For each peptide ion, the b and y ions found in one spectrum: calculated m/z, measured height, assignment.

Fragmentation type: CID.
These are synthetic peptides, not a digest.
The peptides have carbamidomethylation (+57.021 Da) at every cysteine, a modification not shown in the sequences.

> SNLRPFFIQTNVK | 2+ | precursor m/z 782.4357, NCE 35
246.181 / 6 = y2
315.166 / 5 = b3
358.198 / 1 = b6^2
360.224 / 9 = y3
425.245 / 2 = y7^2
431.732 / 3 = b7^2
461.272 / 23 = y4
471.267 / 37 = b4
488.274 / 16 = b8^2
547.306 / 2 = y9^2
552.303 / 19 = b9^2
568.320 / 2 = b5
589.330 / 14 = y5
602.827 / 24 = b10^2
625.356 / 5 = y10^2
659.849 / 21 = b11^2
681.898 / 7 = y11^2
702.414 / 17 = y6
709.383 / 43 = b12^2
715.389 / 19 = b6
738.920 / 2 = y12^2
849.483 / 10 = y7
862.457 / 60 = b7
975.541 / 100 = b8
996.551 / 2 = y8
1093.604 / 68 = y9
1103.600 / 89 = b9
1204.647 / 34 = b10
1249.705 / 2 = y10
1318.690 / 48 = b11
1362.789 / 1 = y11
1417.759 / 52 = b12

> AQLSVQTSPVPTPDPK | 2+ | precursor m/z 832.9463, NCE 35
244.166 / 12 = y2
313.187 / 3 = b3
359.193 / 1 = y3
400.219 / 3 = b4
425.737 / 1 = y8^2
456.245 / 20 = y4
469.253 / 1 = y9^2
499.287 / 7 = b5
557.293 / 2 = y5
583.806 / 1 = y11^2
627.346 / 8 = b6
633.340 / 2 = y12^2
654.346 / 100 = y6
676.856 / 2 = y13^2
728.394 / 17 = b7
733.398 / 19 = y14^2
753.414 / 2 = y7
797.428 / 18 = y15^2
815.426 / 37 = b8
850.467 / 57 = y8
912.479 / 1 = b9
937.499 / 45 = y9
1011.547 / 53 = b10
1038.547 / 34 = y10
1108.600 / 1 = b11
1166.605 / 37 = y11
1209.647 / 21 = b12
1265.674 / 11 = y12
1306.700 / 1 = b13
1352.706 / 20 = y13
1421.727 / 53 = b14
1465.790 / 6 = y14
1518.780 / 1 = b15

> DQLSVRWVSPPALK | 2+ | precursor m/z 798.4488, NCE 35
244.093 / 2 = b2
260.197 / 2 = y2
331.234 / 1 = y3
356.224 / 1 = y7^2
357.177 / 2 = b3
428.287 / 7 = y4
443.233 / 1 = b7^2
444.209 / 2 = b4
449.263 / 1 = y8^2
525.340 / 34 = y5
527.314 / 2 = y9^2
536.283 / 1 = b9^2
543.277 / 1 = b5
576.848 / 3 = y10^2
584.809 / 3 = b10^2
612.372 / 16 = y6
620.364 / 5 = y11^2
633.336 / 6 = b11^2
668.854 / 8 = b12^2
676.906 / 5 = y12^2
699.378 / 6 = b6
711.440 / 3 = y7
725.396 / 7 = b13^2
740.935 / 100 = y13^2
885.458 / 4 = b7
897.519 / 5 = y8
984.526 / 25 = b8
1053.620 / 17 = y9
1071.558 / 56 = b9
1152.689 / 3 = y10
1168.611 / 1 = b10
1239.721 / 5 = y11
1265.664 / 1 = b11
1336.701 / 13 = b12
1352.805 / 2 = y12
1449.785 / 12 = b13

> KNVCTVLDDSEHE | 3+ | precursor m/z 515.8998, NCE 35
148.060 / 2 = y1
243.145 / 1 = b2
251.101 / 1 = y4^2
251.626 / 1 = b4^2
285.119 / 4 = y2
302.150 / 5 = b5^2
308.614 / 5 = y5^2
351.684 / 64 = b6^2
366.128 / 16 = y6^2
408.226 / 73 = b7^2
414.162 / 16 = y3
422.670 / 100 = y7^2
465.739 / 33 = b8^2
472.204 / 10 = y8^2
501.194 / 20 = y4
502.244 / 12 = b4
522.728 / 3 = y9^2
523.253 / 6 = b9^2
566.769 / 8 = b10^2
602.743 / 4 = y10^2
603.292 / 32 = b5
616.221 / 29 = y5
631.290 / 8 = b11^2
652.277 / 3 = y11^2
699.820 / 52 = b12^2
702.360 / 94 = b6
709.299 / 4 = y12^2
731.248 / 93 = y6
815.444 / 11 = b7
844.332 / 86 = y7
930.471 / 2 = b8
943.400 / 1 = y8
1044.448 / 1 = y9
1045.498 / 1 = b9

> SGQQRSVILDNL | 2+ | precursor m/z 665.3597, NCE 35
246.145 / 8 = y2
273.119 / 1 = b3
322.659 / 1 = b6^2
361.172 / 19 = y3
372.193 / 1 = b7^2
401.178 / 1 = b4
428.735 / 4 = b8^2
465.274 / 1 = y8^2
474.256 / 36 = y4
485.277 / 8 = b9^2
529.304 / 2 = y9^2
542.791 / 24 = b10^2
557.279 / 7 = b5
587.340 / 22 = y5
593.333 / 2 = y10^2
599.812 / 29 = b11^2
644.311 / 4 = b6
686.408 / 2 = y6
743.379 / 41 = b7
773.440 / 3 = y7
856.464 / 100 = b8
929.541 / 2 = y8
969.548 / 71 = b9
1057.600 / 2 = y9
1084.575 / 27 = b10
1185.659 / 1 = y10
1198.617 / 1 = b11

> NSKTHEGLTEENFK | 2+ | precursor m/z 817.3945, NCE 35
294.181 / 7 = y2
330.177 / 7 = b3
408.224 / 18 = y3
431.225 / 12 = b4
434.220 / 1 = b8^2
469.235 / 1 = y8^2
537.267 / 27 = y4
549.265 / 1 = b10^2
568.284 / 15 = b5
602.286 / 9 = y10^2
613.786 / 4 = b11^2
652.810 / 20 = y11^2
666.309 / 21 = y5
670.807 / 9 = b12^2
697.326 / 38 = b6
716.857 / 64 = y12^2
744.342 / 46 = b13^2
754.348 / 8 = b7
760.373 / 26 = y13^2
767.357 / 44 = y6
867.432 / 25 = b8
880.441 / 10 = y7
937.463 / 100 = y8
968.480 / 12 = b9
1066.505 / 54 = y9
1097.522 / 23 = b10
1203.564 / 84 = y10
1226.565 / 25 = b11
1304.612 / 76 = y11
1340.608 / 12 = b12
1432.707 / 2 = y12
1487.676 / 7 = b13
1519.739 / 1 = y13

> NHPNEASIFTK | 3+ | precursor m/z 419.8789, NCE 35
147.113 / 2 = y1
175.085 / 7 = b3^2
198.118 / 1 = y3^2
232.106 / 2 = b4^2
248.160 / 3 = y2
252.109 / 7 = b2
254.660 / 4 = y4^2
296.627 / 26 = b5^2
298.176 / 11 = y5^2
332.146 / 77 = b6^2
333.695 / 7 = y6^2
349.162 / 1 = b3
375.662 / 20 = b7^2
395.229 / 30 = y3
398.216 / 2 = y7^2
432.204 / 4 = b8^2
455.237 / 1 = y8^2
463.205 / 6 = b4
503.764 / 1 = y9^2
505.738 / 5 = b9^2
508.313 / 18 = y4
556.262 / 5 = b10^2
572.293 / 2 = y10^2
592.247 / 44 = b5
595.345 / 100 = y5
663.284 / 10 = b6
666.382 / 11 = y6
750.317 / 3 = b7
795.425 / 1 = y7
863.401 / 1 = b8